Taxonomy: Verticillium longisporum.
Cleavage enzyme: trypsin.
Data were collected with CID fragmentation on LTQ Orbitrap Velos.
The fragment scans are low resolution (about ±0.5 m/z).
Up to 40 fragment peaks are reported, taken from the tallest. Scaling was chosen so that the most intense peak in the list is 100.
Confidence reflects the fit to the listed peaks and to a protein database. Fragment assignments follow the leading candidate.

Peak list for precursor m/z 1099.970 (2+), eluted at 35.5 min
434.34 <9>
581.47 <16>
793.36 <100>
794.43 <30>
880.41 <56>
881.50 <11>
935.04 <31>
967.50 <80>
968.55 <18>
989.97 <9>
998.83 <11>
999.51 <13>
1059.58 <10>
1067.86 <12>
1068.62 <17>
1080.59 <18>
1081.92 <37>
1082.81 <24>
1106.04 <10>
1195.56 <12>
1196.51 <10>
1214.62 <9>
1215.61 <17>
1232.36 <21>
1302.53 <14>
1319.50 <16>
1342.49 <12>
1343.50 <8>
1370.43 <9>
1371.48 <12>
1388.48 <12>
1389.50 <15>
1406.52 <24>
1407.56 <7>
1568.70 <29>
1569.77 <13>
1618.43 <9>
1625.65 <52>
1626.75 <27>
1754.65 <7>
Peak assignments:
y3 +VC(+57.02)R	434.34
y4 +F	581.47
y6 +PD	793.36
y7 +S	880.41
y8 +S	967.50
y9 +I	1080.59
y10 +D	1195.56
y11 +M(+15.99)	1342.49
y13 +PE	1568.70
y14 +G	1625.65
y15 +E	1754.65
y16^2 +N	935.04
y17^2 +Q	998.83
b11	1232.36
b12 +S	1319.50
b13 +S	1406.52
y17-18^2	989.97
b12-17	1302.53
b13-18	1388.48
b13-17	1389.50
y6 iso1	794.43
y7 iso1	881.50
y8 iso1	968.55
y10 iso1	1196.51
y11 iso1	1343.50
b13 iso1	1407.56
y13 iso1	1569.77
y14 iso1	1626.75
Best hit: TTQNEGPEM(+15.99)DISSPDFVC(+57.02)R
Probability: 99%
Also possible: none close
Mods: oxidation on M9 and carbamidomethylation on C18 | Elemental formula: C89H139N25O36S2 | Calculated mass: 2197.9256 Da | Intensity explained: 79% | Bond coverage: 13 of 18 | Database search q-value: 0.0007 | Neutral mass: 2197.925 Da | Residues whose order the peaks leave open: P7-E8, P14-D15, V17-R19